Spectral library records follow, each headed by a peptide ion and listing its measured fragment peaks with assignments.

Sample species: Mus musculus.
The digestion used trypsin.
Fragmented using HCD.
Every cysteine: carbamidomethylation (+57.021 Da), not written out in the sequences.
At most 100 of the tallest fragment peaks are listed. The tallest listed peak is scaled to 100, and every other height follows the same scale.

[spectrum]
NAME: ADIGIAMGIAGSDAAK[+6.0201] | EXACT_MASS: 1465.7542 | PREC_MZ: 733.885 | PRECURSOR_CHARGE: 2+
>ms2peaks
102.0554   8%
104.0535   7% (Imm-M)
120.0811   90%
129.1024   8%
130.0651   5%
130.0869   5%
135.0729   9%
135.0775   6%
135.1223   30% (y_1-H2O)
136.0759   10%
136.1065   24% (y_1-NH3)
141.0661   6%
143.1182   42% (internal IG-CO)
147.1129   29%
153.1330   28% (y_1)
155.0815   6%
157.1337   5% (internal IA-CO)
159.0766   5% (a_2)
169.1337   6%
171.1129   49% (internal IG)
173.0922   8%
183.0764   4%
183.1128   5%
185.1291   5% (internal IA)
187.0711   7% (b_2)
189.3472   5%
194.1802   4%
197.1284   10%
200.5948   4%
201.1238   8% (internal DI-CO)
203.0852   8% (internal AM)
211.1078   7%
224.1699   20% (y_2)
227.1390   7%
229.1183   10% (internal DI)
242.1500   47% (internal GIA)
244.0932   22%
249.3400   5%
254.1507   6%
255.1337   21%
256.2024   5%
260.1065   18% (internal AMG)
262.1181   19%
262.1397   9%
268.1632   4%
272.1600   7% (a_3)
282.1463   5% (b_3-H2O)
283.1037   5%
284.1604   8%
284.1971   9% (internal IGI)
286.1396   34% (internal DIG)
295.2069   31% (y_3)
300.1552   11% (b_3)
310.2118   16%
311.1709   5%
314.1349   11%
314.2075   9%
316.1148   5%
327.2389   6%
329.1812   19% (a_4)
331.1253   7% (internal AGSD)
339.1656   18% (b_4-H2O)
345.1953   7%
355.2336   6% (internal IGIA)
357.1412   6%
357.1766   100% (b_4)
368.2172   6%
373.1904   18% (internal GIAM)
383.1895   5%
384.1510   8%
389.1462   6%
393.4906   5%
399.2270   5% (internal DIGI)
402.1612   10%
410.2041   6%
410.2338   18% (y_4)
428.2148   16%
438.1649   6%
442.2660   21% (a_5)
445.8200   5%
470.2593   9% (b_5)
497.2647   8% (y_5)
507.9628   5%
541.2987   7% (b_6)
554.2880   59% (y_6)
559.2585   5%
625.3266   62% (y_7)
725.9274   5%
738.4097   9% (y_8)
795.4308   85% (y_9)
832.5073   5%
891.5155   6%
926.4728   53% (y_10)
997.5088   93% (y_11)
1043.9128   6%
1110.5865   11% (y_12)
1167.6072   18% (y_13)
1285.2452   6%
1462.2787   6%
ID confidence: almost certain